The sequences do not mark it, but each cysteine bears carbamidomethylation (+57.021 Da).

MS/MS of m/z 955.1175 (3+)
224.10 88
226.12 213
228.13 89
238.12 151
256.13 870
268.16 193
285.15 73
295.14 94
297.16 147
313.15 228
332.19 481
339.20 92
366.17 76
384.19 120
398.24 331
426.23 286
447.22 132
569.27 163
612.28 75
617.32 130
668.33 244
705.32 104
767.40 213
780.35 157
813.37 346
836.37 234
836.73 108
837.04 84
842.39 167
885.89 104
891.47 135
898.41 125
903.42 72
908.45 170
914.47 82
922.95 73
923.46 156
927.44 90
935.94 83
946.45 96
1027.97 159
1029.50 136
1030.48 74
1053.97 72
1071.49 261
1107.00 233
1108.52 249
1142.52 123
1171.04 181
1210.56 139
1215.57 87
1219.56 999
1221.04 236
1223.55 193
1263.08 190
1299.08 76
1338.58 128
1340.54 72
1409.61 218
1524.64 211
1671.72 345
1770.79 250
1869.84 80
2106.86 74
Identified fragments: 332.19: y3, 447.22: y4, 617.32: y6, 780.35: y7, 908.45: y8, 1108.52: y10, 1223.55: y11, 612.28: y11++, 1338.58: y12, 1409.61: y13, 705.32: y13++, 1524.64: y14, 1671.72: y15, 836.37: y15++, 1770.79: y16, 885.89: y16++, 1869.84: y17, 1027.97: y19++, 1071.49: y20++, 1107.00: y21++, 1142.52: y22++, 1171.04: y23++, 1219.56: y24++, 1263.08: y25++, 898.41: y27+++, 268.16: b3, 339.20: b4, 426.23: b5, 1210.56: y24-H2O++, 398.24: a5, 226.12: int(PGA), 228.13: int(QV), 238.12: int(PAS-H2O), 256.13: int(PAS), 285.15: int(GQV), 297.16: int(PGAA), 313.15: int(ASPG), 384.19: int(PGAAS)
What it could be:
- GLPASPGAASGQVVFDADDAEKM(diox)GLDGQK [90%]
Share of listed intensity explained: 73% | Backbone bonds with an ion: 22 of 28 | Order not shown by the fragments: G1-L2, G11-Q12, A20-E21, G24-L25, G27-K29

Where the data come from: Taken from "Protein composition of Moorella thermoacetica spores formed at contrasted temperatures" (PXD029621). Sample organism: Moorella thermoacetica ATCC 39073. The sample: strain: ATCC 39073; material: spores; treatment: sporulation at 55 °C; medium: meat liver agar; extract: total spore protein extract. The protease here was trypsin. Spectra were recorded on Exactive Plus using HCD fragmentation.